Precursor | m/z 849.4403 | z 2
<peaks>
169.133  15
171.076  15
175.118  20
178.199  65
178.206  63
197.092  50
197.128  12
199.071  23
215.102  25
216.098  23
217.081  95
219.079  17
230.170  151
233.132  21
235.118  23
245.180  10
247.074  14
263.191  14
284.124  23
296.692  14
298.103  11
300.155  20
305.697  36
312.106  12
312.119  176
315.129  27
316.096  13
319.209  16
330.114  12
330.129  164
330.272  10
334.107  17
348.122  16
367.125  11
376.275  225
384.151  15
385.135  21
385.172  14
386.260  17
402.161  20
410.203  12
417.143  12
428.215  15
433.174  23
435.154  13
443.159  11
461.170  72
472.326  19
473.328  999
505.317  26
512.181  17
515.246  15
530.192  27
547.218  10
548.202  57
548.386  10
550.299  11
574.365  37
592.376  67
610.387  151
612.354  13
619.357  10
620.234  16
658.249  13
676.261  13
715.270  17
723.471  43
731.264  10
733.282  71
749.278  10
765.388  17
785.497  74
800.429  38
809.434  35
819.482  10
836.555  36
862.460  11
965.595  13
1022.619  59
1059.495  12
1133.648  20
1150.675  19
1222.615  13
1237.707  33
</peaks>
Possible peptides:
1. [Acetyl]-ATDMSQGELIHPK[TMT6plex] (prob. 99%)
Mods: acetylation on the N-terminus and a TMT 6/10/11-plex tag on K13 | Chemical formula: C70[13C]4H121N18[15N]O24S | Monoisotopic mass: 1696.8657 Da | Precursor mass error: +0.2 ppm | Source protein: Heterochromatin protein 1-binding protein 3 (Hp1bp3, Q3TEA8) | Precursor neutral mass: 1696.866 Da | Residues the ladder does not order: A1-T2
Matched peaks: y1 at 376.275, y2 at 473.328, y3 at 610.387, y4 at 723.471, y5 at 836.555, y6 at 965.595, y7 at 1022.619, y8 at 1150.675, y9 at 1237.707, y9++ at 619.357, b2 at 215.102, b3 at 330.129, b4 at 461.170, b5 at 548.202, b6 at 676.261, b7 at 733.282, y3-H2O at 592.376, y8-NH3 at 1133.648, b2-H2O at 197.092, b3-H2O at 312.119, b4-H2O at 443.159, b5-H2O at 530.192, b6-H2O at 658.249, b7-H2O at 715.270, a4 at 433.174, internal TD-H2O at 199.071, internal SQ at 216.098, internal TD at 217.081, internal MS at 219.079, internal HP at 235.118, internal DM at 247.074, internal GEL at 300.155, internal QGE at 315.129, internal DMS-H2O at 316.096, internal TDM-H2O at 330.114, internal DMS at 334.107, internal TDM at 348.122, internal SQGE at 402.161, internal QGEL at 428.215, internal TDMS at 435.154, intact tag at 230.170

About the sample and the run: The sample material stems from Mus musculus. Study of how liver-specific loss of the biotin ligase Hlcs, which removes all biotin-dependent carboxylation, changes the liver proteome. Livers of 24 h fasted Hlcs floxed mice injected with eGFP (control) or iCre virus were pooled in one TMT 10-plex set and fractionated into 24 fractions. Sample details: run type: fraction series; material: liver; genotype: Hlcs floxed; time: 24 h fasted; tmt mix: eGFP-injected control and iCre-injected Hlcs liver knockout; fraction: 24. Digestion protease: trypsin. Fragment spectra were generated by HCD and measured on Orbitrap Fusion Lumos.